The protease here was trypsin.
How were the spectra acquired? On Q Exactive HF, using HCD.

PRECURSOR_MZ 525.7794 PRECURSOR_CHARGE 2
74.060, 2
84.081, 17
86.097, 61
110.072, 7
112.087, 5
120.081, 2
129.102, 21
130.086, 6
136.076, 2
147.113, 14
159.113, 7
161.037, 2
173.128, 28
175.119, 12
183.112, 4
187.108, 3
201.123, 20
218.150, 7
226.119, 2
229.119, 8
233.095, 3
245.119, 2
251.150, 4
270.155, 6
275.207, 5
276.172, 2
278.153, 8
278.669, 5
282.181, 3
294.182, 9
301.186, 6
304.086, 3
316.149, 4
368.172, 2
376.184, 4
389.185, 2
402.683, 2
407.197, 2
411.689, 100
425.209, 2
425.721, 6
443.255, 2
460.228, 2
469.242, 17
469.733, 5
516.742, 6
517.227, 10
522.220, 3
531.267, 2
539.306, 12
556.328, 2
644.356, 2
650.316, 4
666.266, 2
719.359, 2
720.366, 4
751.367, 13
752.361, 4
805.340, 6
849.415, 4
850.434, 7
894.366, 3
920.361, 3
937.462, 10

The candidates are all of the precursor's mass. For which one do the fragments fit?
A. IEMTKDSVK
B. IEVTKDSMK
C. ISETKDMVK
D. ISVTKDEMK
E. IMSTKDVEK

D
How many b and y ions match? 3 for A, 5 for B, 6 for C, 13 for D and 3 for E.

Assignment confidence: 99%
Fragment annotation: 86.097 imm. L/I, 173.128 a2, 129.102 y1-H2O, 201.123 b2, 84.081 imm. K-NH3, 469.242 y8^2, 147.113 y1, 751.367 y6, 937.462 y8, 278.153 y2, 850.434 y7, 159.113 internal-SV-CO, 425.721 y7^2, 130.086 y1-NH3, 650.316 y5, 183.112 b2-H2O, 376.184 y6^2, 282.181 b3-H2O, 522.220 y4, 187.108 internal-SV, 460.228 y8-H2O^2, 644.356 b6, 389.185 y3-H2O, 74.060 imm. T, 407.197 y3